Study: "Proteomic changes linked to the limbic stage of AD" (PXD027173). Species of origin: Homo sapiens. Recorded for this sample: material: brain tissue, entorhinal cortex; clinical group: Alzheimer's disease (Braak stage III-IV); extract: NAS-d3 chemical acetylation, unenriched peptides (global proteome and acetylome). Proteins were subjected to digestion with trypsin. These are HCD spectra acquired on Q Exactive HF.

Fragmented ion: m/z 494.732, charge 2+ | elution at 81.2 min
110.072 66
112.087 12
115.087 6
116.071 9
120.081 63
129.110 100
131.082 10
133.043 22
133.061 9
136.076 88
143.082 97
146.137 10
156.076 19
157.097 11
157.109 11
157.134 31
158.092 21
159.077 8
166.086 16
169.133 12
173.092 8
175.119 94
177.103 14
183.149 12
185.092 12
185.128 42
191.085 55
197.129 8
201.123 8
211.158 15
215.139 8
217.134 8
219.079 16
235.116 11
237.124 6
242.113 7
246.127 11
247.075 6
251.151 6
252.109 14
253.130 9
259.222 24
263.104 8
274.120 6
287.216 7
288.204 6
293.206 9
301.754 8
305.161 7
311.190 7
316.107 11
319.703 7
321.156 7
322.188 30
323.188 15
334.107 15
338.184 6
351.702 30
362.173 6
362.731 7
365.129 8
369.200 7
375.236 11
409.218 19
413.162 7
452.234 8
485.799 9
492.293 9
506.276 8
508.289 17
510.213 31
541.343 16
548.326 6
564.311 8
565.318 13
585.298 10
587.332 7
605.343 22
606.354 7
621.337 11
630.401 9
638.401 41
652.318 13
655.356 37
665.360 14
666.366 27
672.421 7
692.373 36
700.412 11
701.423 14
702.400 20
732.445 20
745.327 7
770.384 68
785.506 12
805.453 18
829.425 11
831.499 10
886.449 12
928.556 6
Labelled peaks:
175.12 → y1 +R
338.18 → y2 +Y
409.22 → y3 +A
508.29 → y4 +V
655.36 → y5 +F
770.38 → y6 +D
219.08 → b2 +SM
334.11 → b3 +D
157.11 → y1-18
158.09 → y1-17
321.16 → y2-17
191.09 → a2
362.17 → int(DFV)
112.09 → imm. R-17
120.08 → imm. F
136.08 → imm. Y
Best match: SMDFVAYR (99%)
Formula: C44H65N11O13S
Calculated mass: 987.4484 Da
Share of listed intensity explained: 29%
Bonds covered: 6 of 7
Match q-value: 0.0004
Observed mass: 987.449 Da
Termini: one end was not made by the enzyme
Order not fixed by the main ion series: S1-M2